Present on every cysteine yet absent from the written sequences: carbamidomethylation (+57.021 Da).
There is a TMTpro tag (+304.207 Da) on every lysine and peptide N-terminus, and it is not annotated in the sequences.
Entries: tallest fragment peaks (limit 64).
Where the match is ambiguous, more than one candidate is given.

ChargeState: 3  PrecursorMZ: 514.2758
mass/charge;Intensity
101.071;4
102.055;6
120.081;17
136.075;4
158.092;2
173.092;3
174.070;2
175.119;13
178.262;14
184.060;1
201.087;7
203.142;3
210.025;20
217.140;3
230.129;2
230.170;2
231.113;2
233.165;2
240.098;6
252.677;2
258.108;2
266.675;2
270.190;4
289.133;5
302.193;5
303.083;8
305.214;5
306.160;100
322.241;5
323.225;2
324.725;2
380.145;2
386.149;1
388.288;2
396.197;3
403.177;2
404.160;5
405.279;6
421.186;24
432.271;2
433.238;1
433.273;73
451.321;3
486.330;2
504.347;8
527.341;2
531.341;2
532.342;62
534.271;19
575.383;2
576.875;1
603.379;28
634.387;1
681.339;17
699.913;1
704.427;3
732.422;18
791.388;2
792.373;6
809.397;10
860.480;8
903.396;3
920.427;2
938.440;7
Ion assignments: y1 +R 175.12; y2 +M 306.16; y3 +N[+0.9840] 421.19; y4 +L 534.27; y5 +F 681.34; y6 +Q 809.40; y7 +E 938.44; b1 +Q 433.27; b2 +V 532.34; b3 +A 603.38; b4 +E 732.42; b5 +Q 860.48; y1-NH3 158.09; y2-NH3 289.13; y3-H2O 403.18; y3-NH3 404.16; y6-NH3 792.37; y7-H2O 920.43; a1 405.28; a2 504.35; a3 575.38; a4 704.43; int. AE-CO 173.09; int. AE 201.09; int. EQ-H2O 240.10; int. EQ 258.11; imm(Q) 101.07; imm(E) 102.06; imm(F) 120.08; cleaved tag 305.21
Putative peptide: QVAEQFLN[+0.9840]MR
Match confidence: 99%
Explained intensity: 81%; Bond coverage: 9 of 9; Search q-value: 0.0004; Observed mass: 1539.806 Da; Order not fixed by the main ion series: none

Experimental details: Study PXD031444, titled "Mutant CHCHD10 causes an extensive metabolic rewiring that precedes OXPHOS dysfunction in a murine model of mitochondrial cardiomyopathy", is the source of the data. The sample originates from Mus musculus. The protease used was trypsin. Peptides were fragmented with HCD and the spectra were recorded on Orbitrap Fusion Lumos.